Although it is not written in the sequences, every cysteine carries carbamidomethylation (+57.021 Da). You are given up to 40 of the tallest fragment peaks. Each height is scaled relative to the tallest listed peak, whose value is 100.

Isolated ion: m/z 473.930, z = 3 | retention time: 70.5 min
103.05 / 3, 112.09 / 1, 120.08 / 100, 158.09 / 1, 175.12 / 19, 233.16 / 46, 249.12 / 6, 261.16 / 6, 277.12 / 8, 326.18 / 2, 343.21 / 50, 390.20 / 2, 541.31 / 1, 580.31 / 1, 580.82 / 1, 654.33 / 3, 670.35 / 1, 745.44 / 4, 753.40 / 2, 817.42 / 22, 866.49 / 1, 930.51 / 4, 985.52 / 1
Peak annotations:
ion	m/z
imm. R-NH3	112.09
imm. F	120.08
y1-NH3	158.09
y1	175.12
a2	233.16
int. FE-CO	249.12
b2	261.16
int. FE	277.12
y3-NH3	326.18
y3	343.21
int. IFE	390.20
y10++	580.31
y10++ isotope	580.82
y6-NH3	654.33
y7-NH3	753.40
y8-NH3	866.49
Peptide call: FIFELVGRDPAR (90%)
PTMs: none
Chemical formula: C66H102N18O17
Explained intensity: 87%
Backbone bonds with an ion: 3 of 11
Observed mass: 1418.768 Da
Order taken from the database: F1-I2, F3-D9, P10-A11

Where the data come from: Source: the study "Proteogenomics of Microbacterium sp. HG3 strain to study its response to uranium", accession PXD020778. Sample species: Microbacterium sp. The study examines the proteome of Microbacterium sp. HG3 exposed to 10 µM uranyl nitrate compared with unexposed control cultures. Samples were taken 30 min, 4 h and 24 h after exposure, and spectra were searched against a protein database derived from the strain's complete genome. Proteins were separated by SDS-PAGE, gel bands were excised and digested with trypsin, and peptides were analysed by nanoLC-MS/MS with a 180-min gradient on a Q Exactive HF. Sample details: strain: HG3. Digestion was done with trypsin. The mass spectrometer was Q Exactive HF.